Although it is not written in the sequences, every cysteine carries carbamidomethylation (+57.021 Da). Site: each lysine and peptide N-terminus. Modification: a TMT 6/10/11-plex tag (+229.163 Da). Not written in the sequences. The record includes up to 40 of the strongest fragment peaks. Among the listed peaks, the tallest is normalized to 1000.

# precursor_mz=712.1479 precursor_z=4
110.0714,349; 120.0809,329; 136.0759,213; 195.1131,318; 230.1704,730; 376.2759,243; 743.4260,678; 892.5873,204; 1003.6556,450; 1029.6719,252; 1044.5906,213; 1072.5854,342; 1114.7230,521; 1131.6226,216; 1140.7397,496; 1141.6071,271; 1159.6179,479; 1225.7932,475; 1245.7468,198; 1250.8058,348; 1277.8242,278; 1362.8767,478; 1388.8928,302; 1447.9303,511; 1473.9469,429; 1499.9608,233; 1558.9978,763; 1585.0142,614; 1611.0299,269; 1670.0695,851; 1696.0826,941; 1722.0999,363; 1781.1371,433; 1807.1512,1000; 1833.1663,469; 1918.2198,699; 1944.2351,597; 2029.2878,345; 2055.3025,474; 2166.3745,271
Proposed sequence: RLEDLSESIVNDFAYMKK, probability 90%
PTMs: only the fixed ones; Theoretical neutral mass: 2844.5664 Da; Error: -1.4 ppm; Share of listed intensity explained: 22%; Source protein: Transmembrane emp24 domain-containing protein 10 (TMED10, P49755); Neutral mass: 2844.562 Da; Residues the ladder does not order: R1-D4, L5-E7, I9-D12, F13-K17
What each peak is: 376.2759 (y(1)) | 1245.7468 (y(6)) | 743.4260 (b(4)) | 1072.5854 (b(7)) | 1159.6179 (b(8)) | 1141.6071 (b(8)-H2O) | 1044.5906 (a(7)) | 1131.6226 (a(8)) | 120.0809 (Imm-F) | 136.0759 (Imm-Y) | 230.1704 (tag ion)

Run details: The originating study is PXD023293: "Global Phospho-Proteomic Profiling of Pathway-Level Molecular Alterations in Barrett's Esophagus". The sample was taken from Homo sapiens. The sample: material: esophageal biopsy; multiplexed: Barrett's esophagus, paired adjacent normal and non-Barrett's control biopsies. The peptides result from digestion with trypsin. Mass spectrometer: Q Exactive HF-X. Fragment m/z values are singly charged equivalents where a charge could be assigned, and as recorded otherwise.